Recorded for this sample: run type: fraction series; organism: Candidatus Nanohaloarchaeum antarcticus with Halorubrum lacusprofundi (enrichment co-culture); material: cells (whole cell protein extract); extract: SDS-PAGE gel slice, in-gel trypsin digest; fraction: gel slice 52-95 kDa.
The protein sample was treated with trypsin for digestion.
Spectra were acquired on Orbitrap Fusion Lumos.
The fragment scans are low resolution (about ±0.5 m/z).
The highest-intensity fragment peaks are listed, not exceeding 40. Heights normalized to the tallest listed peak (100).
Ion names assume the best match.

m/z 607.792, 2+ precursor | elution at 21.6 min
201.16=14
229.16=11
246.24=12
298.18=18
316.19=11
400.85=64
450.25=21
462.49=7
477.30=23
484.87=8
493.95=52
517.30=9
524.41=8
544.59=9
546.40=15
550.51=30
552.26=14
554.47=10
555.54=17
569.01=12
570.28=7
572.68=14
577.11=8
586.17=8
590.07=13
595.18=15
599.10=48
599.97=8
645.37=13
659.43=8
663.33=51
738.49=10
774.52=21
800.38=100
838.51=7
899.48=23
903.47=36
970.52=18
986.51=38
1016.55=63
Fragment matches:
477.30: y4
663.33: y5 +E[+57.0215]
800.38: y6 +H
400.85: y6 2+
899.48: y7 +V
450.25: y7 2+
986.51: y8 +S
493.95: y8 2+
550.51: y9 2+ +L
229.16: b2 +DL
316.19: b3 +S
552.26: b5 +VH
738.49: b6 +E[+57.0215]
645.37: y5-H2O
484.87: y8-H2O 2+
298.18: b3-H2O
201.16: a2
599.10: prec-H2O 2+
Interpretation: DLSVHE[+57.0215]SQSR
Certainty: 90%
Modified residues: carbamidomethylation on E6 | Neutral mass: 1213.569 Da